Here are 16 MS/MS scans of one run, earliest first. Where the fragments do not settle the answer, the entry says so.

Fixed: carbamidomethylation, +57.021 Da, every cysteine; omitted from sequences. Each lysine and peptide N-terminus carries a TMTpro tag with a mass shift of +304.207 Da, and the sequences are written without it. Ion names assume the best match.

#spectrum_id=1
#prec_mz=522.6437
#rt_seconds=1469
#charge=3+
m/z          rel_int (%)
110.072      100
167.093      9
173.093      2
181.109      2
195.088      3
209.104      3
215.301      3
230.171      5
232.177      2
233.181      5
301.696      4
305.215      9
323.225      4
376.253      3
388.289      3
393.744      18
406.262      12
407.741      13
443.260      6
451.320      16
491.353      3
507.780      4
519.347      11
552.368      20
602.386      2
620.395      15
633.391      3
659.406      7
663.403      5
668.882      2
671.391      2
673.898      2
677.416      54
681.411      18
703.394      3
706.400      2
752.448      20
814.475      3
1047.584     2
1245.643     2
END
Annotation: 451.320 is y1 +K | 552.368 is y2 +T | 681.411 is y3 +E | 752.448 is y4 +A | 1047.584 is y7 +TGH | 406.262 is b1 +T | 519.347 is b2 +I | 620.395 is b3 +T | 677.416 is b4 +G | 814.475 is b5 +H | 407.741 is b5^2 | 443.260 is b6^2 +A | 507.780 is b7^2 +E | 663.403 is y3-18 | 602.386 is b3-18 | 659.406 is b4-18 | 491.353 is a2 | 167.093 is internal-GH-28 | 181.109 is internal-HA-28 | 195.088 is internal-GH | 209.104 is internal-HA | 110.072 is imm H | 305.215 is cleaved tag
Hits:
1. TITGHAETK [high]
Chemical formula: C56[13C]14H118N14[15N]4O21 | Monoisotopic mass: 1564.9070 Da | Protein match: Transcription factor BTF3 (BTF3, P20290) | Residues: 133-141 | Peptide ends: one end was not made by the enzyme

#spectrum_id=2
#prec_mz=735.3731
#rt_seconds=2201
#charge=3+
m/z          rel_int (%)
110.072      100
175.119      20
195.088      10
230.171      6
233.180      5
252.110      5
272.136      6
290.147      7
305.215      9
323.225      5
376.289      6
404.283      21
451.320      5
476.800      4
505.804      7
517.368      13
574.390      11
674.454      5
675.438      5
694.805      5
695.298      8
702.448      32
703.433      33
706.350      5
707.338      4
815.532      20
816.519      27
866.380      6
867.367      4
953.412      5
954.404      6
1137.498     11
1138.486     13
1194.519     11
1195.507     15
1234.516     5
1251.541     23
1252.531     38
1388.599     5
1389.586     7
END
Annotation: 175.119 is y1 +R | 706.350 is y7 | 866.380 is y8 +C | 953.412 is y9 +S | 1137.498 is y11 +PS | 1194.519 is y12 +G | 1251.541 is y13 +G | 1388.599 is y14 +H | 694.805 is y14^2 | 404.283 is b1 +V | 517.368 is b2 +L | 574.390 is b3 +G | 703.433 is b4 +Q[Deamidated] | 816.519 is b5 +L | 505.804 is b7^2 +HG | 272.136 is y2-17 | 1234.516 is y13-17 | 376.289 is a1 | 675.438 is a4 | 195.088 is internal-HG | 252.110 is internal-HGG | 110.072 is imm H | 305.215 is cleaved tag
Hits:
1. VLGQ[Deamidated]LHGGPSSCSATGTNR [low]
2. VLGQLHGGPSSCSATGTN[Deamidated]R [very low]
3. VLGQLHGGPSSCSATGTNR as its M+1 isotope [very low]
Protein match: Protease 1 (P15636) | Residues: 410-428

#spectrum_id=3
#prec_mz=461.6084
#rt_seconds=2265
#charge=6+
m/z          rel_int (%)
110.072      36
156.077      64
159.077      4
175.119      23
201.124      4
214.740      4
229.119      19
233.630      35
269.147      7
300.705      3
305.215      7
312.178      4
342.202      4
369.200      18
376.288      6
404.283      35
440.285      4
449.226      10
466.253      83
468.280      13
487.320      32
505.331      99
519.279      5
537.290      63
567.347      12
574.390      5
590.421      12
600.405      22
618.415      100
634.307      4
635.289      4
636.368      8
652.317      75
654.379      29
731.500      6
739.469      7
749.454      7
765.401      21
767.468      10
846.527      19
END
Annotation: 175.119 is y1 +R | 369.200 is y3 +HG | 466.253 is y4 +P | 233.630 is y4^2 | 537.290 is y5 +A | 269.147 is y5^2 | 449.226 is y4-17 | 110.072 is imm H | 305.215 is cleaved tag
Hits:
1. LLPGLAGGPGPEVQVPPSRVAPHGR as its M+2 isotope [low]

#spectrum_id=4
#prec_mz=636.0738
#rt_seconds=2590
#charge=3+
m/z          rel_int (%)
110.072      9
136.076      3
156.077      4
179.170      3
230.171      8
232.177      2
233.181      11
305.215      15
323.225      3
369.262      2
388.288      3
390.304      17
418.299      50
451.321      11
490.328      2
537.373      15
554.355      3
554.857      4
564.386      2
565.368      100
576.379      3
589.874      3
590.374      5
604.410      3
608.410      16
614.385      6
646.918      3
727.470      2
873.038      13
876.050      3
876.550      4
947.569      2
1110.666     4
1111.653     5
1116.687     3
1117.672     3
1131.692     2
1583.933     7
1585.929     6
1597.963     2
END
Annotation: 451.321 is y1 +K | 614.385 is y2 +Y | 727.470 is y3 +I | 369.262 is b1^2 +K | 490.328 is b3^2 +IE | 554.355 is b4^2 +Q | 589.874 is b5^2 +A | 136.076 is imm Y | 305.215 is cleaved tag | 554.857 is b4^2 13C | 590.374 is b5^2 13C
Hits:
1. KIEQAIYK as its M+1 isotope [fairly high]
Chemical formula: C70[13C]21H152N14[15N]6O22 | Monoisotopic mass: 1904.1917 Da | Protein match: Schlafen family member 11 (SLFN11, Q7Z7L1) | Residues: 273-280

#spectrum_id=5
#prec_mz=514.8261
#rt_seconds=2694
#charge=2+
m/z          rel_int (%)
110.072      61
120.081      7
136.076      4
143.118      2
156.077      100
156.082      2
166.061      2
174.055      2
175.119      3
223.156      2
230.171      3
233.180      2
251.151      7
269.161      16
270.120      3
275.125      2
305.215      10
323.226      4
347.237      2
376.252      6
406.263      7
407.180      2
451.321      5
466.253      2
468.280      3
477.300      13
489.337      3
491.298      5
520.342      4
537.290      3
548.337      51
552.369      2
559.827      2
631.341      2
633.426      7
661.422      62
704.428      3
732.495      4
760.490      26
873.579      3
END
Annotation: 156.077 is y1 +H | 269.161 is y2 +L | 406.263 is b1 +T | 477.300 is b2 +A | 548.337 is b3 +A | 661.422 is b4 +L | 760.490 is b5 +V | 873.579 is b6 +L | 251.151 is y2-18 | 520.342 is a3 | 633.426 is a4 | 732.495 is a5 | 110.072 is imm H | 305.215 is cleaved tag
Hits:
1. TAALVLH [high]
Chemical formula: C41[13C]7H82N10[15N]2O12 | Monoisotopic mass: 1027.6351 Da | Protein match: Protein FAM114A2 (FAM114A2, Q9NRY5) | Residues: 396-402 | Peptide ends: one end was not made by the enzyme

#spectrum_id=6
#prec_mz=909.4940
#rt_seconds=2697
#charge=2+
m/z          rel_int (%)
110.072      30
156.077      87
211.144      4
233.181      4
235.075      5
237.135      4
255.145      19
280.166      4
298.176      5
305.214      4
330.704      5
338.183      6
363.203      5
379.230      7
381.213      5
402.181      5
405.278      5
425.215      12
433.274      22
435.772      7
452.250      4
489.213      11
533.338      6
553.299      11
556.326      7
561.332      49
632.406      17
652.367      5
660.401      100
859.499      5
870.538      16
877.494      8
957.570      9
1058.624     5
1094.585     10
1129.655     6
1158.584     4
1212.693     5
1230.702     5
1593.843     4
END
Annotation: 156.077 is y1 +H | 255.145 is y2 +V | 402.181 is y3 +M[Oxidation] | 489.213 is y4 +S | 1158.584 is y11 | 433.274 is b1 +Q | 561.332 is b2 +Q | 660.401 is b3 +V | 870.538 is b5 +PL | 957.570 is b6 +S | 1058.624 is b7 +T | 1129.655 is b8 +A | 1230.702 is b9 +T | 237.135 is y2-18 | 338.183 is y3-64 | 425.215 is y4-64 | 1094.585 is y11-64 | 1212.693 is b9-18 | 405.278 is a1 | 533.338 is a2 | 632.406 is a3 | 877.494 is prec-64^2 | 211.144 is internal-PL | 235.075 is internal-SM[Oxidation] | 280.166 is internal-PLS-18 | 298.176 is internal-PLS | 110.072 is imm H | 305.214 is cleaved tag
Hits:
1. QQVPLSTATVSM[Oxidation]VH [high]
Chemical formula: C72[13C]7H133N19[15N]2O25S | Monoisotopic mass: 1816.9678 Da | Protein match: RNA polymerase II subunit A C-terminal domain phosphatase (CTDP1, Q9Y5B0) | Residues: 141-154 | Peptide ends: one end was not made by the enzyme

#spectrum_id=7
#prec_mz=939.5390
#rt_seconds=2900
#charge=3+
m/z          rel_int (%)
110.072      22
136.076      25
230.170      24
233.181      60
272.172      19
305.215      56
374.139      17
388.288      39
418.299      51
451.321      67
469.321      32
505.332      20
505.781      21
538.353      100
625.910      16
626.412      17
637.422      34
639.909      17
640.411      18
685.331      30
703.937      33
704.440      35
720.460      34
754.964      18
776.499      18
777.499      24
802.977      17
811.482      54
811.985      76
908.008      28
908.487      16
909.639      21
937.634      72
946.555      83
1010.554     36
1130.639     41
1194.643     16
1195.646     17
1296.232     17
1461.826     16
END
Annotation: 451.321 is y1 +K | 538.353 is y2 +S | 637.422 is y3 +V | 1010.554 is y6 +PEM[Oxidation] | 505.781 is y6^2 | 1194.643 is y8 +PS | 418.299 is b1 +L | 505.332 is b2 +S | 937.634 is b3 +K | 469.321 is b3^2 | 639.909 is b6^2 +PPF | 703.937 is b7^2 +Q | 811.482 is b9^2 +TN | 720.460 is y4-64 | 946.555 is y6-64 | 1130.639 is y8-64 | 802.977 is b9-17^2 | 909.639 is a3 | 374.139 is internal-PEM[Oxidation] | 685.331 is internal-PPFQTN | 305.215 is cleaved tag | 640.411 is b6^2 13C | 704.440 is b7^2 13C | 811.985 is b9^2 13C | 1195.646 is y8 13C
Hits:
1. LSKPPFQTNPSPEM[Oxidation]VSK as its M+1 isotope [high]
Chemical formula: C108[13C]21H210N24[15N]6O36S | Monoisotopic mass: 2814.5771 Da | Protein match: AT-rich interactive domain-containing protein 4B (ARID4B, Q4LE39) | Residues: 665-681

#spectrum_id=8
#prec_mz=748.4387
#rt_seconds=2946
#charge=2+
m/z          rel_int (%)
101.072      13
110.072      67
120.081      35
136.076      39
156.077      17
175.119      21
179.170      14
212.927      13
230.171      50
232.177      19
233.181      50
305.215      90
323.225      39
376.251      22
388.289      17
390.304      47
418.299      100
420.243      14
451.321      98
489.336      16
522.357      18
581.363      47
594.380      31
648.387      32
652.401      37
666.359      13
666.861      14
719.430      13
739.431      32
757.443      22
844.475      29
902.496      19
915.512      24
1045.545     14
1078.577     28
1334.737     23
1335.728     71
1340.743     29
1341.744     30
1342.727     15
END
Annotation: 451.321 is y1 +K | 594.380 is y2 +E[Methyl] | 757.443 is y3 +Y | 844.475 is y4 +S | 915.512 is y5 +A | 1078.577 is y6 +Y | 418.299 is b1 +L | 581.363 is b2 +Y | 652.401 is b3 +A | 739.431 is b4 +S | 902.496 is b5 +Y | 1045.545 is b6 +E[Methyl] | 390.304 is a1 | 136.076 is imm Y | 305.215 is cleaved tag
Hits:
1. LYASYE[Methyl]K [fairly high]
Chemical formula: C58[13C]14H112N10[15N]4O19 | Monoisotopic mass: 1494.8579 Da | Protein match: Ribonucleoside-diphosphate reductase large subunit (RRM1, P23921) | Residues: 370-376

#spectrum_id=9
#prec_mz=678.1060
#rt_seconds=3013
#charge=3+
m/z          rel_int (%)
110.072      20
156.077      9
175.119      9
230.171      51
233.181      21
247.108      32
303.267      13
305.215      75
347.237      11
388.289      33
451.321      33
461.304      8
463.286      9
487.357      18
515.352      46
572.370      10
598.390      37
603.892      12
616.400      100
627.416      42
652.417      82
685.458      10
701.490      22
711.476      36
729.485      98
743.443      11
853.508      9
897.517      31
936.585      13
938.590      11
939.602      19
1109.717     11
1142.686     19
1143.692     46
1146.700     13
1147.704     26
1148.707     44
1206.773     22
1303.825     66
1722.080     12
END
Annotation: 451.321 is y1 +K | 1109.717 is y4 +KPE | 1206.773 is y5 +P | 603.892 is y5^2 | 1303.825 is y6 +P | 652.417 is y6^2 | 515.352 is b2 +PL | 616.400 is b3 +T | 729.485 is b4 +L | 598.390 is b3-18 | 711.476 is b4-18 | 487.357 is a2 | 701.490 is a4 | 627.416 is internal-PPK | 853.508 is internal-PPKPE | 305.215 is cleaved tag
Hits:
1. PLTLPPKPEK [high]
Chemical formula: C77[13C]21H165N15[15N]6O23 | Monoisotopic mass: 2031.2914 Da | Protein match: 182 kDa tankyrase-1-binding protein (TNKS1BP1, Q9C0C2) | Residues: 1698-1707

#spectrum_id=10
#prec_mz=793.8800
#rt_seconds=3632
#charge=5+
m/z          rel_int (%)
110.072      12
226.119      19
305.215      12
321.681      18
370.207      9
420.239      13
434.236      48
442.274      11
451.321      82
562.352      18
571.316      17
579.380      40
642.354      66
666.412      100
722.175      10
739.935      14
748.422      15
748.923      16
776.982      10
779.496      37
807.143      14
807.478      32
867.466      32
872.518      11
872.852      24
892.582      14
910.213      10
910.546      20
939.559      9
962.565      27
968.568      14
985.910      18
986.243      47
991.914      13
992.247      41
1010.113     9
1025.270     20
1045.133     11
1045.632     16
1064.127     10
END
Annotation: 451.321 is y1 +K | 579.380 is y2 +Q | 666.412 is y3 +S | 779.496 is y4 +L | 892.582 is y5 +L | 442.274 is b1 +H | 571.316 is b2 +E | 642.354 is b3 +A | 321.681 is b3^2 | 370.207 is b4^2 +P | 867.466 is b5 +Q | 434.236 is b5^2 | 748.422 is b11^2 | 807.143 is b17^3 | 872.518 is b19^3 +PV | 910.213 is b20^3 +I | 991.914 is b23^3 +SSA | 562.352 is y2-17 | 226.119 is internal-PQ | 110.072 is imm H | 305.215 is cleaved tag | 748.923 is b11^2 13C | 807.478 is b17^3 13C | 872.852 is b19^3 13C | 910.546 is b20^3 13C | 992.247 is b23^3 13C
Hits:
1. HEAPQPPLALHPTKPPVPVISSAVLLSQK as its M+1 isotope [high]
Chemical formula: C165[13C]21H306N40[15N]6O47 | Monoisotopic mass: 3963.3495 Da | Protein match: Ectopic P granules protein 5 homolog (EPG5, Q9HCE0) | Residues: 1503-1531

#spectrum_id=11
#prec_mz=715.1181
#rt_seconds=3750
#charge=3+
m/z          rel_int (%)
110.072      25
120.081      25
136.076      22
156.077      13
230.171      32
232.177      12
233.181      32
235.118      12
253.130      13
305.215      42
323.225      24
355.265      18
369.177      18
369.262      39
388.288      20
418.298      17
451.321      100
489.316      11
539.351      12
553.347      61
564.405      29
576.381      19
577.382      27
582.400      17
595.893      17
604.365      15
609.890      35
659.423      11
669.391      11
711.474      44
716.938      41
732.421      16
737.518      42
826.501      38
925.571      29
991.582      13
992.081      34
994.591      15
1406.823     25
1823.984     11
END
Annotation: 451.321 is y1 +K | 564.405 is y2 +L | 711.474 is y3 +F | 826.501 is y4 +D | 925.571 is y5 +V | 1406.823 is y9 | 737.518 is b1 +K | 369.262 is b1^2 | 489.316 is b3^2 +PE[Methyl] | 553.347 is b4^2 +Q | 609.890 is b5^2 +I | 659.423 is b6^2 +V | 716.938 is b7^2 +D | 369.177 is internal-PE[Methyl]Q | 120.081 is imm F | 305.215 is cleaved tag
Hits:
1. KPE[Methyl]QIVDFLK [fairly high]
Chemical formula: C82[13C]21H170N16[15N]6O25 | Monoisotopic mass: 2142.3234 Da | Protein match: Serine/threonine-protein phosphatase 6 regulatory subunit 3 (PPP6R3, Q5H9R7) | Residues: 135-144

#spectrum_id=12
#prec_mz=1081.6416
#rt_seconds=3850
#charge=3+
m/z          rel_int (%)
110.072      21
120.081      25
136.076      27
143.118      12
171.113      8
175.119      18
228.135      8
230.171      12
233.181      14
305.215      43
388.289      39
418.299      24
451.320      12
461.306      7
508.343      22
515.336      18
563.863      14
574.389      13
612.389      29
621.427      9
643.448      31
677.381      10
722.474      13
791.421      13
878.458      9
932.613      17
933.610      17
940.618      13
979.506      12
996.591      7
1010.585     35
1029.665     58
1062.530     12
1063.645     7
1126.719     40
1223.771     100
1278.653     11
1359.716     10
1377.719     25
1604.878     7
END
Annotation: 451.320 is y1 +K | 508.343 is y2 +G | 621.427 is y3 +L | 722.474 is y4 +T | 932.613 is y6 +PL | 1029.665 is y7 +P | 515.336 is y7^2 | 1126.719 is y8 +P | 563.863 is y8^2 | 1223.771 is y9 +P | 612.389 is y9^2 | 933.610 is y12^2 +PLK | 418.299 is b1 +I | 677.381 is b4 +GSN[Deamidated] | 791.421 is b5 +N | 878.458 is b6 +S | 979.506 is b7 +T | 1278.653 is b10 +TPT | 1377.719 is b11 +V | 1010.585 is b14^2 +PLK | 1359.716 is b11-18 | 143.118 is internal-LG-28 | 171.113 is internal-LG | 643.448 is internal-PLK | 940.618 is internal-PTVPLK | 305.215 is cleaved tag
Hits:
1. IGSN[Deamidated]NSTTPTVPLKPPPPLTLGK [fairly high]
Chemical formula: C129[13C]21H251N29[15N]6O42 | Monoisotopic mass: 3241.9108 Da | Protein match: Integrator complex subunit 12 (INTS12, Q96CB8) | Residues: 348-370

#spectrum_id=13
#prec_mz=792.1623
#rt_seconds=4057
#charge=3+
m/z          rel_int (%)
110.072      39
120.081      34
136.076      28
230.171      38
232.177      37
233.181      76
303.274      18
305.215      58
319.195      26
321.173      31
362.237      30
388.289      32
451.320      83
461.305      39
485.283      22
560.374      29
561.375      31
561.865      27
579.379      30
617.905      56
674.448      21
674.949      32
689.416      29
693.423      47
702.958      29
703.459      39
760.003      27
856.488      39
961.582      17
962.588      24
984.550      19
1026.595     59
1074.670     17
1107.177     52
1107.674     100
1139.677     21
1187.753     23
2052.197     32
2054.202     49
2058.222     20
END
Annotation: 451.320 is y1 +K | 579.379 is y2 +Q | 693.423 is y3 +N | 856.488 is y4 +Y | 1026.595 is y6 +GL | 1139.677 is y7 +I | 362.237 is b1 +G | 461.305 is b2 +V | 560.374 is b3 +V | 689.416 is b4 +E | 617.905 is b6^2 +KL | 674.448 is b7^2 +I | 702.958 is b8^2 +G | 136.076 is imm Y | 305.215 is cleaved tag | 561.375 is b3 13C | 674.949 is b7^2 13C | 703.459 is b8^2 13C
Hits:
1. GVVEKLIGLYNQK as its M+1 isotope [high]
Chemical formula: C91[13C]21H188N20[15N]6O28 | Monoisotopic mass: 2372.4613 Da | Protein match: Synaptic vesicle membrane protein VAT-1 homolog-like (VAT1L, Q9HCJ6) | Residues: 333-345

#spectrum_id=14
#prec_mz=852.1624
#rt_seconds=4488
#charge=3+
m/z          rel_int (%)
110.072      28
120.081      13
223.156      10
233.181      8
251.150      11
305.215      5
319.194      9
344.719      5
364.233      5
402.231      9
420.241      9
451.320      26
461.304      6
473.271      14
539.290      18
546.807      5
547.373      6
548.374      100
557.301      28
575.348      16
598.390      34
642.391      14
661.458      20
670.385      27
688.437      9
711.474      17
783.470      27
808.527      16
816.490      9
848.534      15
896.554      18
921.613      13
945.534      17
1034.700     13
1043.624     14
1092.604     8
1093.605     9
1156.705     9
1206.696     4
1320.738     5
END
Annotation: 451.320 is y1 +K | 598.390 is y2 +F | 711.474 is y3 +L | 848.534 is y4 +H | 461.304 is b2 +GV | 575.348 is b3 +N | 688.437 is b4 +L | 816.490 is b5 +Q | 945.534 is b6 +E | 1092.604 is b7 +F | 110.072 is imm H | 120.081 is imm F | 305.215 is cleaved tag | 1093.605 is b7 13C
Hits:
1. GVNLQEFLNVTSVHLFK as its M+1 isotope [fairly high]
Chemical formula: C106[13C]14H191N25[15N]4O31 | Monoisotopic mass: 2552.4612 Da | Protein match: Coagulation factor XIII A chain (F13A1, P00488) | Residues: 39-55

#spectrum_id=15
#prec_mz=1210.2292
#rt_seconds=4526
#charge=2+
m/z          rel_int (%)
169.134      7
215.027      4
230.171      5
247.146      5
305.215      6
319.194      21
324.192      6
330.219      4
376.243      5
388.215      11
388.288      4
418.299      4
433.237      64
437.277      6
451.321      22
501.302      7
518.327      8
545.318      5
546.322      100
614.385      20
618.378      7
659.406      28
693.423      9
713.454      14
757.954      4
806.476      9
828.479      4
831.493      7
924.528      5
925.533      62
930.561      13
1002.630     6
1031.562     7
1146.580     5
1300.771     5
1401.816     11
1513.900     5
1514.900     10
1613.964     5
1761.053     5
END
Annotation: 451.321 is y1 +K | 693.423 is y3 +NQ | 1002.630 is y6 +PLV | 418.299 is b1 +I | 618.378 is b3 +AE | 831.493 is b6 +VGG | 930.561 is b7 +V | 1513.900 is b12 | 305.215 is cleaved tag | 1514.900 is b12 13C
Hits:
1. IAEVGGVPYLLPLVNQK as its M+1 isotope [medium]

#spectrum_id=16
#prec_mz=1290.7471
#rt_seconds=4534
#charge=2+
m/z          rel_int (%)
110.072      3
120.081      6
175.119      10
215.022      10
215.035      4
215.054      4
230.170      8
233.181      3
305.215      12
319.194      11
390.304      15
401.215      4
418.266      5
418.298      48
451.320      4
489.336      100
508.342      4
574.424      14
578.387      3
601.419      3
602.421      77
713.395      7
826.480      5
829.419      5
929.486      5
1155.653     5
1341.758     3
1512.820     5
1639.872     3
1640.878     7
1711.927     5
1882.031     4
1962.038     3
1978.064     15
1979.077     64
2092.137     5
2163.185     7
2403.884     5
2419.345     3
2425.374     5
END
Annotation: 175.119 is y1 +R | 401.215 is y3 +PE | 929.486 is y8 | 1155.653 is y10 +LL | 1341.758 is y12 +SV | 1512.820 is y14 +GN | 1640.878 is y16 +GA | 1711.927 is y17 +A | 1882.031 is y19 +GL | 1979.077 is y20 +P | 2092.137 is y21 +I | 2163.185 is y22 +A | 418.298 is b1 +I | 489.336 is b2 +A | 602.421 is b3 +I | 1962.038 is y20-17 | 390.304 is a1 | 574.424 is a3
Hits:
1. IAIPGLAGAGNSVLLVSN[Deamidated]LNPER [low]
2. IAIPGLAGAGNSVLLVSNLN[Deamidated]PER [very low]
The doubt is over which residue is modified.

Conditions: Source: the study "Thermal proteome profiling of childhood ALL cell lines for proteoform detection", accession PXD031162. Organism(s): Homo sapiens. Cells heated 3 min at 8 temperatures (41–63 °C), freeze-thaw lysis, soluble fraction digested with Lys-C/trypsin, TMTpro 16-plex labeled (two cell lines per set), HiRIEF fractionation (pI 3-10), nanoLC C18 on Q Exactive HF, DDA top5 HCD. Peptides were produced with trypsin as the protease. Acquired on Q Exactive HF with HCD.